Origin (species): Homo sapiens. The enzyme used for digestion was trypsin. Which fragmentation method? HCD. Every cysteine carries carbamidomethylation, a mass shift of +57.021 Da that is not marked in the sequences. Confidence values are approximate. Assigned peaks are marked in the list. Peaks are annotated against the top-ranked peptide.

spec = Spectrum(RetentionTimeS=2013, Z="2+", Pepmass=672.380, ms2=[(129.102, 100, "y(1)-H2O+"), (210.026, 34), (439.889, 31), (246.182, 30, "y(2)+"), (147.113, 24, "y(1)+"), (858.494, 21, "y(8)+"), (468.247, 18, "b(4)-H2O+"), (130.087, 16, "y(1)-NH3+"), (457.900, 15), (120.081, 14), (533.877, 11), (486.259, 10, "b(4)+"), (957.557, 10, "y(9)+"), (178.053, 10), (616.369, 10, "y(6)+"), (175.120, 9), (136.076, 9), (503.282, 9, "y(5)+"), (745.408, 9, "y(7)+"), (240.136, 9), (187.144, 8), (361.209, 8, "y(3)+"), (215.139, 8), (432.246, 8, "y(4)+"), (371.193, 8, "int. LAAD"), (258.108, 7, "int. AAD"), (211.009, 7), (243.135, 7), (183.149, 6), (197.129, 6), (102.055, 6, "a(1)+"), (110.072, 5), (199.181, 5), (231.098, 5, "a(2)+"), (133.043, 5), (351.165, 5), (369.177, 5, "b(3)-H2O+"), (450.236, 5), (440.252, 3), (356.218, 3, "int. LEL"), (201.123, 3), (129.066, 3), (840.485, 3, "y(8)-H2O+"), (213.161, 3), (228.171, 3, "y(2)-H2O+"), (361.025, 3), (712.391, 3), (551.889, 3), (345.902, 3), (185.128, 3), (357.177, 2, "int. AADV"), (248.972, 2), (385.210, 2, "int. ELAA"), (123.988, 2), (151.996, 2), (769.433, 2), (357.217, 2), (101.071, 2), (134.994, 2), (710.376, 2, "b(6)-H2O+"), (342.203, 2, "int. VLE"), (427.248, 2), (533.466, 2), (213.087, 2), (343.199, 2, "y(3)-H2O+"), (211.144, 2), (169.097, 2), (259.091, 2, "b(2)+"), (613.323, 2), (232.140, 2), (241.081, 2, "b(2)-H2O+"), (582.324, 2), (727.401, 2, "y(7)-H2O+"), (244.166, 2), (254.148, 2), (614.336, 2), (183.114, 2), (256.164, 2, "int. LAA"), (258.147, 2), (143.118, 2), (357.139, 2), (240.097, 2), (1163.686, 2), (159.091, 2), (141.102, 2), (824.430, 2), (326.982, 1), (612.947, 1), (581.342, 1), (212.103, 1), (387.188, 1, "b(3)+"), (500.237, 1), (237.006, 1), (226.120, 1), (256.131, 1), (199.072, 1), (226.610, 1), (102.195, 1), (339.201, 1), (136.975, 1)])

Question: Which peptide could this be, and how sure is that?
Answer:
- EEKVLELAADVK (fairly confident)

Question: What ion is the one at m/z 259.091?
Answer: The m/z 259.091 peak is b(2)+, meaning the first 2 residues (EE), charge 1+.

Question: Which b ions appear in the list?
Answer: b2, b3 and b4.

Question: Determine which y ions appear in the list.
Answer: y1, y2, y3, y4, y5, y6, y7, y8 and y9.